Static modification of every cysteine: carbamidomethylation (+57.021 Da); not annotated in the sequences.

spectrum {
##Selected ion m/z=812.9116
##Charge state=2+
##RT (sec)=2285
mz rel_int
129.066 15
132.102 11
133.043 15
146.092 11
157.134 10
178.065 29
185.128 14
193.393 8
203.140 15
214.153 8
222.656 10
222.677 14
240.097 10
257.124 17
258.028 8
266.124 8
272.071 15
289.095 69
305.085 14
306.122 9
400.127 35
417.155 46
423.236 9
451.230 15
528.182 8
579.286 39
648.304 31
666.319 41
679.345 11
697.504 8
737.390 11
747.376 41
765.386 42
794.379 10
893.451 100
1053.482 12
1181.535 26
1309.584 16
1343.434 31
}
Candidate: VDVHQSVQCQQLAL (0.99)
Mods: only the fixed ones
Formula: C68H113N21O23S
Calculated mass: 1623.8039 Da
Precursor error: +2.9 ppm
Organism: Sordaria macrospora
Measured neutral mass: 1623.809 Da
Specificity: one end was not made by the enzyme
Peak labels: 132.102: y1 | 203.140: y2 | 451.230: b4 | 579.286: b5 | 666.319: b6 | 765.386: b7 | 893.451: b8 | 1053.482: b9 | 1181.535: b10 | 1309.584: b11 | 747.376: b13(2+) | 185.128: y2-H2O | 648.304: b6-H2O | 423.236: a4 | 737.390: a7 | 257.124: int QQ | 266.124: int HQ | 289.095: int QC | 417.155: int QCQ | 133.043: imm. C(cam)

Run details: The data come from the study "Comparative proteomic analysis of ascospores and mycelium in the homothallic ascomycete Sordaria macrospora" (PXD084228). The biological source of the sample is Sordaria macrospora. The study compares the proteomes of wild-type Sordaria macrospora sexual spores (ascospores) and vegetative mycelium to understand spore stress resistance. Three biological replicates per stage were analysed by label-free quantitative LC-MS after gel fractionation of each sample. Sample details: genotype: wild type; medium: SWG medium. Protein digestion was performed with trypsin. MS2 spectra: HCD, acquired on Q Exactive HF.